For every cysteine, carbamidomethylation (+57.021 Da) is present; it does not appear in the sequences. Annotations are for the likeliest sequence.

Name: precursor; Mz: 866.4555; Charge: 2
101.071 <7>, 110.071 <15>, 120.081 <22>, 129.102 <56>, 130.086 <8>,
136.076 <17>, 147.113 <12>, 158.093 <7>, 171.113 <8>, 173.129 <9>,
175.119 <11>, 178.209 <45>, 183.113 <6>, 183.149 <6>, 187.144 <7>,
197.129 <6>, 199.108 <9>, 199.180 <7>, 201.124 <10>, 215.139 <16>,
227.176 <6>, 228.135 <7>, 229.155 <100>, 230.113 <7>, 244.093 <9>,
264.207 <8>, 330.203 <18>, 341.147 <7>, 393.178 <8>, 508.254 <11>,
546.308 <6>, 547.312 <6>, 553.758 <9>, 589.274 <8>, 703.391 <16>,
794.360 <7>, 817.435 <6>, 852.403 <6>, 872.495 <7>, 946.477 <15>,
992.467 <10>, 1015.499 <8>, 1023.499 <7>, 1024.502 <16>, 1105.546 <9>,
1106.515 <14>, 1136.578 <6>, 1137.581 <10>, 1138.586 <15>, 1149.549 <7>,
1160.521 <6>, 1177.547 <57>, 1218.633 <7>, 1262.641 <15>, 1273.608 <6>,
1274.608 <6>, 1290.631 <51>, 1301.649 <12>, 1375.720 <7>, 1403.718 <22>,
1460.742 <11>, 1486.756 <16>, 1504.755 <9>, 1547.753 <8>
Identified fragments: none
Assignment: no reliable match
Measured neutral mass: 1730.896 Da

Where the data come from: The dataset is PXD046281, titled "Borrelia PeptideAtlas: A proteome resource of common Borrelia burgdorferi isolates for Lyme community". Organism(s): Borreliella burgdorferi. Sample conditions: run type: fraction series; strain: B31-5A4; extract: total proteome, high pH reversed-phase fractionation; fraction: fraction 3.